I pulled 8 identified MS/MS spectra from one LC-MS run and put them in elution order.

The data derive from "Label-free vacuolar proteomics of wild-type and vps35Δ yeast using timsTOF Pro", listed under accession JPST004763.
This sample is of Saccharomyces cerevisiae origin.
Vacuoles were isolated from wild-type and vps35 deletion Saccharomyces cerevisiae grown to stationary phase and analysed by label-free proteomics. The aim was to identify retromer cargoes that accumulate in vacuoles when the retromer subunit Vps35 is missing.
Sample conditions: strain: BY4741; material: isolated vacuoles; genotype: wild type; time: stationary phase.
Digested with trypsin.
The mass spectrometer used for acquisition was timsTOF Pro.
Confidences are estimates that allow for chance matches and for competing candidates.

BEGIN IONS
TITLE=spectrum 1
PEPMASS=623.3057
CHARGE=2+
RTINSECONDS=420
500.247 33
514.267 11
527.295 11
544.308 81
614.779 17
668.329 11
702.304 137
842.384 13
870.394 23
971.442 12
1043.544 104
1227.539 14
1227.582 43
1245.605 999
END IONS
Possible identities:
- SDLRDDPATQK: good
Mods: none
Theoretical neutral mass: 1244.5997 Da
Cleavages seen: 4 of 10
From protein: GTP-binding protein RHO5 (RHO5, P53879)
Protein positions: 158-168
Order not fixed by the main ion series: S1-D2, L3-D6, P7-A8, Q10-K11
Interpreted peaks: parent+ at 1245.605, b6+ at 702.304, y9+ at 1043.544, y5+ at 544.308, int. DLRD at 500.247, b8+ at 870.394, b9+ at 971.442

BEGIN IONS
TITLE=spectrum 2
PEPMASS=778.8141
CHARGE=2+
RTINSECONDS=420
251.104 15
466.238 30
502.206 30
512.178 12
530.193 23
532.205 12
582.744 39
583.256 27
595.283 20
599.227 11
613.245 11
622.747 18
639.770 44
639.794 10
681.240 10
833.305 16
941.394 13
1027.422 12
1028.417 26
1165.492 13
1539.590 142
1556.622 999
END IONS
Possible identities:
- DYNHSTDEEYQR: good
Mods: none
Theoretical neutral mass: 1555.6175 Da
Cleavages seen: 6 of 11
From protein: Endonuclease NBR9 (NBR9, Q08954)
Protein positions: 17-28
Order not fixed by the main ion series: D1-Y2, S5-D7, Y10-R12
Interpreted peaks: parent+ at 1556.622, y10++ at 639.770, y9++ at 582.744, y3+ at 466.238, b4+ at 530.193, y4+ at 595.283, b7+ at 833.305, a2+ at 251.104, b4-H2O+ at 512.178, y8+ at 1027.422, b5-H2O+ at 599.227

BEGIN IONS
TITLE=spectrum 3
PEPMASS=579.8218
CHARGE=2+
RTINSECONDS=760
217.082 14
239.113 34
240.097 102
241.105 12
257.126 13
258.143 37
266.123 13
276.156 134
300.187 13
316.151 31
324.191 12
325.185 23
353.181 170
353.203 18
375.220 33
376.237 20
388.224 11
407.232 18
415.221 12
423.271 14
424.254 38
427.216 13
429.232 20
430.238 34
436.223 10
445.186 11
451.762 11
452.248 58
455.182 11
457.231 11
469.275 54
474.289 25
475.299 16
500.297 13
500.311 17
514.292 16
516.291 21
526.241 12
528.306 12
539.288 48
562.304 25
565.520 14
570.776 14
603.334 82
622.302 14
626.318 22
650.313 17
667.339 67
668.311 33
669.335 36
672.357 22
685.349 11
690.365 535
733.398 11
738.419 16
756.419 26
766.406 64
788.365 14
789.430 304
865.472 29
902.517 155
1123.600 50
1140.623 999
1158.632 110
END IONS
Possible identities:
- QQLVSEVVEK: firm
Mods: none
Theoretical neutral mass: 1157.6292 Da
Cleavages seen: 7 of 9
From protein: Inner nuclear membrane protein SRC1 (SRC1, Q03707)
Protein positions: 563-572
Order not fixed by the main ion series: E9-K10
Interpreted peaks: y6+ at 690.365, y7+ at 789.430, b3-NH3+ at 353.181, y8+ at 902.517, y2+ at 276.156, parent+ at 1158.632, b2-NH3+ at 240.097, y5+ at 603.334, b6-H2O+ at 667.339, b7-H2O+ at 766.406, b4-NH3+ at 452.248, b4+ at 469.275, y2-H2O+ at 258.143, b2-H2O+ at 239.113, y3+ at 375.220, int. VSE at 316.151, b8-H2O+ at 865.472, y4+ at 474.289, y6-H2O+ at 672.357, int. LVSE at 429.232, int. SE at 217.082, b2+ at 257.126, int. VSEV at 415.221, int. EVVE at 457.231, y8++ at 451.762, b6+ at 685.349

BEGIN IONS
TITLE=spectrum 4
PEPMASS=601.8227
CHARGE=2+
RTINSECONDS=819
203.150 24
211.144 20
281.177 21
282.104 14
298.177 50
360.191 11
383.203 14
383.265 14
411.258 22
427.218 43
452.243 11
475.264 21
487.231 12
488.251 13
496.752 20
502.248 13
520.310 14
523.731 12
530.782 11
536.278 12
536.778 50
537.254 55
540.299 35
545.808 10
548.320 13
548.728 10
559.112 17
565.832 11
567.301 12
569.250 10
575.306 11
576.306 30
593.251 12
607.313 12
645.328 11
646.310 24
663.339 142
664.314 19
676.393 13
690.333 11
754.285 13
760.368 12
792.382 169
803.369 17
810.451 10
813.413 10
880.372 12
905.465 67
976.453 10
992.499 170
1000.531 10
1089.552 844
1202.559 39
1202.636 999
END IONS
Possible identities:
- IPSLESTVNSR: firm
Mods: none
Theoretical neutral mass: 1201.6303 Da
Cleavages seen: 7 of 10
From protein: Serine/threonine-protein kinase TOR2 (TOR2, P32600)
Protein positions: 508-518
Order not fixed by the main ion series: V8-R11
Interpreted peaks: parent+ at 1202.636, y10+ at 1089.552, y9+ at 992.499, y7+ at 792.382, y6+ at 663.339, y8+ at 905.465, b3+ at 298.177, int. PSLE at 427.218, b5+ at 540.299, y5+ at 576.306, y6-NH3+ at 646.310, b4+ at 411.258, y4+ at 475.264, y9++ at 496.752, b2+ at 211.144, a4+ at 383.265, y10-H2O++ at 536.278, y6-H2O+ at 645.328

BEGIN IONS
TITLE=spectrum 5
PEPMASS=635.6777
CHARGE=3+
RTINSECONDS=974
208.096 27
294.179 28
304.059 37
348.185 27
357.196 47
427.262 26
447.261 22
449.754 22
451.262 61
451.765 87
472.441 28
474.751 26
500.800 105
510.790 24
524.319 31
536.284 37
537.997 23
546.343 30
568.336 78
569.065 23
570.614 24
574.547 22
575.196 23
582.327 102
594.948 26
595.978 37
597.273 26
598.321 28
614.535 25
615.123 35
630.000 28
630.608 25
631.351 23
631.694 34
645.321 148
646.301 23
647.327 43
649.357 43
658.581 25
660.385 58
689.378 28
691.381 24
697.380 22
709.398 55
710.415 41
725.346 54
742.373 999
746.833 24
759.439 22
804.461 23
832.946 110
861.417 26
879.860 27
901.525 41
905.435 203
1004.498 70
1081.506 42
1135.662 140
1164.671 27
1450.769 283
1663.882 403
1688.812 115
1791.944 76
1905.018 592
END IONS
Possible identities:
- LQNVPHLVVYPPAESNK: firm
Mods: none
Theoretical neutral mass: 1904.0156 Da
Cleavages seen: 9 of 16
From protein: Dolichyl-diphosphooligosaccharide--protein glycosyltransferase subunit OST6 (OST6, Q03723)
Protein positions: 123-139
Order not fixed by the main ion series: N3-V4, P5-H6, L7-V8, P12-E14, S15-K17
Interpreted peaks: y7+ at 742.373, parent+ at 1905.018, y15+ at 1663.882, y13+ at 1450.769, y8+ at 905.435, y6+ at 645.321, b9++ at 500.800, b10++ at 582.327, y16+ at 1791.944, y9+ at 1004.498, b8++ at 451.262, y7-NH3+ at 725.346, b8+ at 901.525, int. PHLVV at 546.343, parent-NH3+++ at 630.000, b6+ at 689.378, y3+ at 348.185

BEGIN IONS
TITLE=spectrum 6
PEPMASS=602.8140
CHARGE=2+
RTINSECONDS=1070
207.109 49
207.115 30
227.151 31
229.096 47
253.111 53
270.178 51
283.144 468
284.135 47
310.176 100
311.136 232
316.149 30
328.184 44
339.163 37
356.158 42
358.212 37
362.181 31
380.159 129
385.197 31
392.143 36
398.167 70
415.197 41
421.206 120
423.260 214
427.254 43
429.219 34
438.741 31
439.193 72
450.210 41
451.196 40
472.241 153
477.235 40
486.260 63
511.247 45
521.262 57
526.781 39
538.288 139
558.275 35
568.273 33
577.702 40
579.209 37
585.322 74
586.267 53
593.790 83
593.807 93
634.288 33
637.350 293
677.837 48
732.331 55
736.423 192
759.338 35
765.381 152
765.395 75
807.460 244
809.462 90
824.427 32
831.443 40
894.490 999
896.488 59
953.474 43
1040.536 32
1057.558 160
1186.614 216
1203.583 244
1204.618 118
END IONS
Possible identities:
- FYSAVVDIYK: firm
Mods: none
Theoretical neutral mass: 1203.6176 Da
Cleavages seen: 8 of 9
From protein: Putative lipase ATG15 (ATG15, P25641)
Protein positions: 306-315
Order not fixed by the main ion series: Y9-K10
Interpreted peaks: y8+ at 894.490, a2+ at 283.144, y5+ at 637.350, y7+ at 807.460, b2+ at 311.136, y3+ at 423.260, y6+ at 736.423, y9+ at 1057.558, y4+ at 538.288, b3-H2O+ at 380.159, int. YSAV at 421.206, parent+ at 1204.618, y2+ at 310.176, parent-H2O++ at 593.807, b3+ at 398.167, y4-NH3+ at 521.262, int. AVV at 270.178, int. VDI at 328.184, int. VVDI at 427.254, b4-H2O+ at 451.196, b5+ at 568.273, y9-NH3+ at 1040.536, y8-H2O++ at 438.741

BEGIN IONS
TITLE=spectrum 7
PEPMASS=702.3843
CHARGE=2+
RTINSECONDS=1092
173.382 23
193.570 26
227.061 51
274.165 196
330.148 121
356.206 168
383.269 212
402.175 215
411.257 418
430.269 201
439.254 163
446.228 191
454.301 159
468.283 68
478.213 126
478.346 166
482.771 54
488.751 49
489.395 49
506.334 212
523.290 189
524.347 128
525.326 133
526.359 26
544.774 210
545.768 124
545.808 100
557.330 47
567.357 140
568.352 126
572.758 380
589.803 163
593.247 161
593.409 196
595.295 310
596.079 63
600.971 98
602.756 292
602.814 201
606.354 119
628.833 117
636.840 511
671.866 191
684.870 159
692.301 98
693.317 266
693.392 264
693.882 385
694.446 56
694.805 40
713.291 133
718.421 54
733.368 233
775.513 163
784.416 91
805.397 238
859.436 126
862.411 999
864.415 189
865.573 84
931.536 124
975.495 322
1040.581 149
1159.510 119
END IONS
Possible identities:
- ILTTIGLVDESDK: firm
Mods: none
Theoretical neutral mass: 1402.7555 Da
Cleavages seen: 6 of 12
From protein: Putative ATP-dependent RNA helicase YLR419W (YLR419W, Q06698)
Protein positions: 1046-1058
Order not fixed by the main ion series: I1-T4, E10-K13
Interpreted peaks: y8+ at 862.411, y12-H2O++ at 636.840, b4-H2O+ at 411.257, parent-NH3++ at 693.882, y9+ at 975.495, parent-H2O++ at 693.392, y7+ at 805.397, y5+ at 593.247, b5-H2O+ at 524.347, y4+ at 478.213, y6+ at 692.301, b7-H2O+ at 694.446

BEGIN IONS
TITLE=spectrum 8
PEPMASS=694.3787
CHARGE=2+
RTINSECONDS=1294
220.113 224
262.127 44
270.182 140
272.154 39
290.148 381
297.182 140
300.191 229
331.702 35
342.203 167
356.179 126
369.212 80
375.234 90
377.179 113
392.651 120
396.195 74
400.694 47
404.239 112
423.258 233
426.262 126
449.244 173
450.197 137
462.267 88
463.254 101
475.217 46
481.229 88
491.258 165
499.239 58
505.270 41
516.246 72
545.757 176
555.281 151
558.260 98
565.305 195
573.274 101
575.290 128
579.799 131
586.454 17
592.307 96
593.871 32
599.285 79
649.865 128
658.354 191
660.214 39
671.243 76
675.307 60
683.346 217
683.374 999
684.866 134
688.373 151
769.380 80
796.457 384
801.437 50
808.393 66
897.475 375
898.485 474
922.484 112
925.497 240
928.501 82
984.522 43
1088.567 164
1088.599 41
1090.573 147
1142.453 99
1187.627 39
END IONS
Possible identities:
- SIVYELPYYLK: firm
Mods: none
Theoretical neutral mass: 1386.7435 Da
Cleavages seen: 6 of 10
From protein: Lysophospholipase NTE1 (NTE1, Q04958)
Protein positions: 475-485
Order not fixed by the main ion series: S1-I2, P7-Y8, Y9-K11
Interpreted peaks: y5+ at 683.374, y6+ at 796.457, y7+ at 925.497, y3+ at 423.258, b3+ at 300.191, y8+ at 1088.567, b4+ at 463.254, y9+ at 1187.627